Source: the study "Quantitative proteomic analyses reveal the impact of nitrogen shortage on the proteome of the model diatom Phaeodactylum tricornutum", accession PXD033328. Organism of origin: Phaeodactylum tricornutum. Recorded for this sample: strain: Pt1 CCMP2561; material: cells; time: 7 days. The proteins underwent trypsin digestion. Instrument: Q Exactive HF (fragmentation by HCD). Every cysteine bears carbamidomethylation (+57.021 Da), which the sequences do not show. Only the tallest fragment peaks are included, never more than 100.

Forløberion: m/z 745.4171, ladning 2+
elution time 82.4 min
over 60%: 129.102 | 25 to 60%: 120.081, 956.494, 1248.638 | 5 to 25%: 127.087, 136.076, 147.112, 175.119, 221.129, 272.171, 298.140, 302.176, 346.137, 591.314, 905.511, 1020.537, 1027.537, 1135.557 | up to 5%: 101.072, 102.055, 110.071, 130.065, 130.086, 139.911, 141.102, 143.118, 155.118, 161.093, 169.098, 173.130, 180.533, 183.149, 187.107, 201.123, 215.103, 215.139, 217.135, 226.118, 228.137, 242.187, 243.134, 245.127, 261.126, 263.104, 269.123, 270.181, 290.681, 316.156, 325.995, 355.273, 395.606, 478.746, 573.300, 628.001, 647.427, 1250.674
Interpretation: IKIDDEELVLFR, high
Mods: none
Calculated monoisotopic mass: 1488.8188 Da
Precursor error: +0.6 ppm
Cleavages seen: 7 of 11
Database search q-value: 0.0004
From protein: Uncharacterized protein (PTTT1_LOCUS29696, A0A8J9S7N3)
Location: 76-87
Measured neutral mass: 1488.820 Da
Ion assignments:
175.119,y1
647.427,y5
905.511,y7
1020.537,y8
1135.557,y9
1248.638,y10
242.187,b2
355.273,b3
956.494,b8
478.746,b8 2+
102.055,E immonium
120.081,F immonium